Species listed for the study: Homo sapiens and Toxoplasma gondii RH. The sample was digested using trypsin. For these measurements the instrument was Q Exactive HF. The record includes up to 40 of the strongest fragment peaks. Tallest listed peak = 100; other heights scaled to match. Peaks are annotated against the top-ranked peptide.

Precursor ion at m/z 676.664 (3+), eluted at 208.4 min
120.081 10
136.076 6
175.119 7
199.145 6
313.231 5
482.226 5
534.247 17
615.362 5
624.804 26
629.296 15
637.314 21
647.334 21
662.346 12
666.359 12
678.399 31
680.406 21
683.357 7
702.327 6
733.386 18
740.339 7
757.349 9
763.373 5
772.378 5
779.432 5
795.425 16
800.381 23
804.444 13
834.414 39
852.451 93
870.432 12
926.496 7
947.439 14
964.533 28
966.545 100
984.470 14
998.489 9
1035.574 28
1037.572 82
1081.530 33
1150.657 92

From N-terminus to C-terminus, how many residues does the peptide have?
Residues: 17.

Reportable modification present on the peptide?
No, none.

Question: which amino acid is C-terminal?
Lysine, K.

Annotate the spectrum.
482.226 y4, 629.296 y5, 757.349 y6, 870.432 y7, 984.470 y8, 1081.530 y9, 637.314 b6, 800.381 b7, 947.439 b8, 740.339 y6-NH3, 772.378 a7, 120.081 imm. F, 136.076 imm. Y

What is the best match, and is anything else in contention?
MHPSIAYFPNLQFYDGK - 99%

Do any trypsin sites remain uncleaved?
No, none.

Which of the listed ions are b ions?
b6, b7 and b8.

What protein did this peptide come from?
AAA family protein (TGVEG_211690, V4ZB36, Toxoplasma gondii), residues 1228 to 1244 (other genes whose proteins hold it: 1).

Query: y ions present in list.
y4, y5, y6, y7, y8 and y9.